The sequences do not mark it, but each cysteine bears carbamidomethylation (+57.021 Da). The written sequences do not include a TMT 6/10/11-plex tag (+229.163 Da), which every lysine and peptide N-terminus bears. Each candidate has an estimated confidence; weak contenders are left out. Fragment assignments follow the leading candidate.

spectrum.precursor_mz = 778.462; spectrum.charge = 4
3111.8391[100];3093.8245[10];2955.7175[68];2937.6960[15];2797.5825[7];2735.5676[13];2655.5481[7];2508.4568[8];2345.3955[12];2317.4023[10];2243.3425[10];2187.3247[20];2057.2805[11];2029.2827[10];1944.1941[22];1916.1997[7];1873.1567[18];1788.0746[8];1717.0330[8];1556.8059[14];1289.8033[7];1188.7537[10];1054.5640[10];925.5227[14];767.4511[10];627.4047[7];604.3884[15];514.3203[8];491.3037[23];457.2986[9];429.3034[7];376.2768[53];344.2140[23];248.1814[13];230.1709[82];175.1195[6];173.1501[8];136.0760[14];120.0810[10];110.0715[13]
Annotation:
y1 +K: 376.2768
y2 +D: 491.3037
y3 +I: 604.3884
y4 +Y: 767.4511
y6 +GT: 925.5227
y7 +E: 1054.5640
b1 +N: 344.2140
b2 +I: 457.2986
b3 +G: 514.3203
b4 +L: 627.4047
b7 +GFK: 1188.7537
b8 +T: 1289.8033
b11 +PKE: 1873.1567
b12 +A: 1944.1941
b13 +I: 2057.2805
b15 +EG: 2243.3425
b19: 2735.5676
a2: 429.3034
a12: 1916.1997
a13: 2029.2827
F immonium: 120.0810
Y immonium: 136.0760
whole tag: 230.1709
Candidate: NIGLGFKTPKEAIEGTYIDK
Probability: 99%
Chemical formula: C132[13C]16H240N28[15N]4O39 | Calculated mass: 3109.8199 Da | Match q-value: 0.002 | Source protein: Small ribosomal subunit protein uS17 (RPS11, P62280) | Residues: 39-58 | Measured neutral mass: 3109.819 Da | Order not shown by the fragments: G5-K7, P9-E11

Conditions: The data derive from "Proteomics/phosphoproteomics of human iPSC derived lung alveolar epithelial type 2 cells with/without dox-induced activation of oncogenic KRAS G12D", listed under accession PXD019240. Species of origin: Homo sapiens. Proteolysis: trypsin. Instrument of acquisition: Q Exactive HF-X. The peak lists were processed by MaxQuant, which moves fragments of known charge to their 1+ m/z.